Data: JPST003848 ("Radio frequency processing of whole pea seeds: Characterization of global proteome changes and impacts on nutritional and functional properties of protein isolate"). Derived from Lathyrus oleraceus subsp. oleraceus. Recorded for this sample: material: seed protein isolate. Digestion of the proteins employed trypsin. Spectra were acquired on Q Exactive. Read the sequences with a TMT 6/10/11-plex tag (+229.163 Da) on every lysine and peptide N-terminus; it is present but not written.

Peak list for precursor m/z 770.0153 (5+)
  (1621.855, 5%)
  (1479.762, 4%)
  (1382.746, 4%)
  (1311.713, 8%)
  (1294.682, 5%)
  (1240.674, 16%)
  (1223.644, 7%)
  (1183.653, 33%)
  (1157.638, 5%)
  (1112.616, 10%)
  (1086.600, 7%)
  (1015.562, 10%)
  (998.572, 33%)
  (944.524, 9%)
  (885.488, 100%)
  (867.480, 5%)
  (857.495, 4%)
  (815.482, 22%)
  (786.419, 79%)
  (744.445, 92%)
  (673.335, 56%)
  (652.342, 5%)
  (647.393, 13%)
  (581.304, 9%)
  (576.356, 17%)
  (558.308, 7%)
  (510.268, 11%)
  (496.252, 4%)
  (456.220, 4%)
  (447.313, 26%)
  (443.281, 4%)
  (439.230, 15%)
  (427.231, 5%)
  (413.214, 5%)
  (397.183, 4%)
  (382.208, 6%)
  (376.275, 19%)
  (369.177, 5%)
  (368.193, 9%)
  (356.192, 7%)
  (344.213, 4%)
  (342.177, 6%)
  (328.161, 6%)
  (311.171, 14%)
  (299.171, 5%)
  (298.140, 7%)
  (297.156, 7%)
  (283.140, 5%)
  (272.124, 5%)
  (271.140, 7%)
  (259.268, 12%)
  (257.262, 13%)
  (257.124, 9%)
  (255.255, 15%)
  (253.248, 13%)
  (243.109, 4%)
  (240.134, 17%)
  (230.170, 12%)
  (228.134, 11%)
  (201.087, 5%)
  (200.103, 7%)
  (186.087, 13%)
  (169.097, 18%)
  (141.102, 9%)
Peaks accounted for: 376.28 y1 +K | 447.31 y2 +A | 576.36 y3 +E | 647.39 y4 +A | 744.45 y5 +P | 815.48 y6 +A | 944.52 y7 +E | 1015.56 y8 +A | 1086.60 y9 +A | 1157.64 y10 +A | 344.21 b1 +N | 443.28 b2 +V | 558.31 b3 +D | 673.34 b4 +D | 786.42 b5 +L | 885.49 b6 +V | 998.57 b7 +L | 1112.62 b8 +N | 1183.65 b9 +A | 1240.67 b10 +G | 1311.71 b11 +A | 1382.75 b12 +A | 867.48 b6-H2O | 1223.64 b10-NH3 | 1294.68 b11-NH3 | 1479.76 b14-NH3 | 857.50 a6 | 141.10 internal AP-CO | 169.10 internal AP | 186.09 internal NA | 200.10 internal AGA | 201.09 internal AE | 228.13 internal LN | 240.13 internal AAP | 243.11 internal NAG | 257.12 internal GAAG | 271.14 internal AGAA | 272.12 internal AAE | 297.16 internal GAAP | 298.14 internal EAP | 299.17 internal LNA | 311.17 internal AAPA | 356.19 internal LNAG | 368.19 internal PAAAG | 369.18 internal AEAP | 439.23 internal PAAAGA | 230.17 whole tag
Top candidate: NVDDLVLNAGAAGGAAVVSAGGAAPAAAGAAAAEAPAEAK (99%)
Theoretical neutral mass: 3845.0325 Da; Matched intensity: 86%; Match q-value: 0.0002; Protein match: 60S acidic ribosomal protein P1 (KIW84_052253, A0A9D5AEN7); Protein positions: 54-93; Species: Pisum sativum